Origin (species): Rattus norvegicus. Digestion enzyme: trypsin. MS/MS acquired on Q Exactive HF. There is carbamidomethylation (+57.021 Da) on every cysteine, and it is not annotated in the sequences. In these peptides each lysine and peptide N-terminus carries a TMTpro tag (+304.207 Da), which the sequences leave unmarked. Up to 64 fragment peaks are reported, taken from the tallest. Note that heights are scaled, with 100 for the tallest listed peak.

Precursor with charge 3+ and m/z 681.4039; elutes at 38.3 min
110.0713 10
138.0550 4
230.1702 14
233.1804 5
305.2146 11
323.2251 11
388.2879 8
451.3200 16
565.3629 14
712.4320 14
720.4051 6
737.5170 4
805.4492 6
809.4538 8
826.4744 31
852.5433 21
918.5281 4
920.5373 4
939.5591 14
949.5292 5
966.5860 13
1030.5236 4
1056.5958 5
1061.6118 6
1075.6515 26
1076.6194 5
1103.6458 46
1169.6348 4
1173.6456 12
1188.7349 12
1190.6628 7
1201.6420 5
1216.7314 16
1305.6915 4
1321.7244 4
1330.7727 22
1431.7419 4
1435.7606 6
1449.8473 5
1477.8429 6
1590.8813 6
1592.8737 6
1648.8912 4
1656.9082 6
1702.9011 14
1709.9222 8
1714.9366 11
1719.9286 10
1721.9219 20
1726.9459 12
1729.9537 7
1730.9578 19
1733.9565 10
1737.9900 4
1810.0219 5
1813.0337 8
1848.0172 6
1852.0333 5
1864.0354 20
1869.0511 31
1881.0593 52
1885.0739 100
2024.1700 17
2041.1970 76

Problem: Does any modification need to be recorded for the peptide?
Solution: No, none.

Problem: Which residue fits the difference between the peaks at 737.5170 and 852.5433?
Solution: Delta = 115.0263; match: aspartate (D) (residue mass 115.0269).

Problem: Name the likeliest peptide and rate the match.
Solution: KDNHLNFNK, probability 99%

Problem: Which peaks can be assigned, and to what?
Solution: {"1103.65": "b4+", "826.47": "y4+", "1075.65": "a4+", "1330.77": "b6+", "852.54": "b2+", "451.32": "y1+", "1216.73": "b5+", "712.43": "y3+", "565.36": "y2+", "939.56": "y5+", "966.59": "b3+", "1188.73": "a5+", "305.21": "cleaved tag", "110.07": "H immonium", "809.45": "y4-NH3+", "1190.66": "y7+", "1477.84": "b7+", "1076.62": "y6+", "1449.85": "a7+", "1305.69": "y8+", "737.52": "b1+"}

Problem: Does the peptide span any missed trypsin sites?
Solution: Total missed: 1 (after K1).

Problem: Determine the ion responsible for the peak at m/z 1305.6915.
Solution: For m/z 1305.6915, the assignment is y8+: the last 8 residues (DNHLNFNK), charge 1+.

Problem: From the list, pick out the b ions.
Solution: b1, b2, b3, b4, b5, b6 and b7.